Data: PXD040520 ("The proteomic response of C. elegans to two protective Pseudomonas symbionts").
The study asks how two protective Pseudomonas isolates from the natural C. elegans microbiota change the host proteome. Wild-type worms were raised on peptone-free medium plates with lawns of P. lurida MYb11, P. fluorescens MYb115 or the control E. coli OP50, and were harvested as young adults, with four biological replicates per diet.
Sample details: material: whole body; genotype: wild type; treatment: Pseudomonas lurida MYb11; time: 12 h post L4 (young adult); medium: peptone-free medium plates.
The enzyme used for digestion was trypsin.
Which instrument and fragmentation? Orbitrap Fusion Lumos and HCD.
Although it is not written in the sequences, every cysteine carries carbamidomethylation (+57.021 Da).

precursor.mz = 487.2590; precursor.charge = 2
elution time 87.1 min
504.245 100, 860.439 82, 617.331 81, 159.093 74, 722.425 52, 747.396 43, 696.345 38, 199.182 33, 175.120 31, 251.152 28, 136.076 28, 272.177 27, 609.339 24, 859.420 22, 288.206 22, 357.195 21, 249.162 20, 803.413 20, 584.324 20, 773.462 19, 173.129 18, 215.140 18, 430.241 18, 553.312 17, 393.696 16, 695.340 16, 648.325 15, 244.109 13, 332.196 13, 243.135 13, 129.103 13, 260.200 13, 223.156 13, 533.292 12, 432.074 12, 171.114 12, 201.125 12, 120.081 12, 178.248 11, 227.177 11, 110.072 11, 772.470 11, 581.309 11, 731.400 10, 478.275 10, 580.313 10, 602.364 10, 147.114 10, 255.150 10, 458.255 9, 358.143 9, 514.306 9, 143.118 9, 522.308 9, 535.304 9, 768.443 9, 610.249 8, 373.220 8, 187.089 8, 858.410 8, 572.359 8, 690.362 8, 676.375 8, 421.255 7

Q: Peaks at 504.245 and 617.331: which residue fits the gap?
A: Gap 113.086: leucine or isoleucine (L/I), residue mass 113.084.

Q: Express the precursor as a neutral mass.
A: Computed: 972.503 Da. Method: (m/z − 1.00728) × 2.

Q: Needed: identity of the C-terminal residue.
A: Lysine, K.

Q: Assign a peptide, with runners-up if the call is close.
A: LGWIGDNAK (99%)

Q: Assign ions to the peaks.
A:
y1: 147.114
y3: 332.196
y5: 504.245
y6: 617.331
y7: 803.413
y8: 860.439
b2: 171.114
b3: 357.195
y1-H2O: 129.103
y2-NH3: 201.125
y7-NH3^2: 393.696
a2: 143.118
Imm-W: 159.093